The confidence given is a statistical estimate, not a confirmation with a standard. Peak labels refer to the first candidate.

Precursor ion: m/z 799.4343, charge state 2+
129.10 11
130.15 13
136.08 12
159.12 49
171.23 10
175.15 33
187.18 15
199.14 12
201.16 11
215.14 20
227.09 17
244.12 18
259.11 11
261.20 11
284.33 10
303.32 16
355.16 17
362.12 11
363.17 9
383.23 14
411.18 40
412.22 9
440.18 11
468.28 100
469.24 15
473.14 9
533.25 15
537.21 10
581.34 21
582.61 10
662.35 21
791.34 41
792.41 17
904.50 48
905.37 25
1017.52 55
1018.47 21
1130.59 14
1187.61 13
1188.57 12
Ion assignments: 175.15 (y1 +R); 303.32 (y2 +K); 533.25 (y4 +TE); 662.35 (y5 +E); 791.34 (y6 +E); 904.50 (y7 +I); 1017.52 (y8 +L); 1130.59 (y9 +L); 1187.61 (y10 +G); 411.18 (b3 +[Ammonia-loss]-QLW); 468.28 (b4 +G); 581.34 (b5 +L); 383.23 (a3); 440.18 (a4); 159.12 (immonium W); 412.22 (b3+i); 469.24 (b4+i); 792.41 (y6+i); 905.37 (y7+i); 1018.47 (y8+i)
Proposed sequence: [Ammonia-loss]-QLWGLLIEETEKR
Confidence in the match: confident, 99%
PTMs: ammonia loss on the N-terminus
Formula: C73H116N18O22
Theoretical neutral mass: 1596.8512 Da
Precursor error: +1.8 ppm
Intensity explained: 70%
Neutral mass: 1596.854 Da

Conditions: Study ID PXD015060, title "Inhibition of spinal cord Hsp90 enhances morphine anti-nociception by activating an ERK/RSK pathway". The sample was sourced from Mus musculus. Experimental condition: material: spinal cord lysate; extract: SDS-PAGE gel slice, in-gel trypsin digest. Tandem mass spectra were obtained on Orbitrap Fusion Lumos. Expect fragment mass errors of up to 0.5 m/z.